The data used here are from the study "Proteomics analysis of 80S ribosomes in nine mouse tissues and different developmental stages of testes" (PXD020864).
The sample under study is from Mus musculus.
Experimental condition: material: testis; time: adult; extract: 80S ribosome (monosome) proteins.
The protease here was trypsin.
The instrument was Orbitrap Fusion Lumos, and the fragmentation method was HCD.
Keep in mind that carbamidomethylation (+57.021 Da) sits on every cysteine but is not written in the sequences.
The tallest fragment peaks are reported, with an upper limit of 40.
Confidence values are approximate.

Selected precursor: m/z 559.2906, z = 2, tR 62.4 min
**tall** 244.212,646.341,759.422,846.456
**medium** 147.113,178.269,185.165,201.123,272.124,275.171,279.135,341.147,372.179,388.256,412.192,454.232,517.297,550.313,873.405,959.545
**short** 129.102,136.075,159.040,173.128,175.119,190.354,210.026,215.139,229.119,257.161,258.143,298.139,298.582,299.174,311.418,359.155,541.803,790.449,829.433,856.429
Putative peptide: [Carbamyl]-DLSLEEIQK
Probability correct: 0.90
Modified residues: carbamylation on the N-terminus
Error: +0.3 ppm
Matched intensity: 59%
Bond coverage: 8 of 8
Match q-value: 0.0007
Observed mass: 1116.567 Da
Order not shown by the fragments: none
Explained peaks: 129.102 y1-H2O, 147.113 y1, 159.040 b1, 173.128 internal LS-CO, 201.123 internal LS, 257.161 y2-H2O, 258.143 y2-NH3, 272.124 b2, 275.171 y2, 341.147 b3-H2O, 359.155 b3, 372.179 internal LEE, 388.256 y3, 454.232 b4-H2O, 517.297 y4, 646.341 y5, 759.422 y6, 829.433 y7-NH3, 846.456 y7, 959.545 y8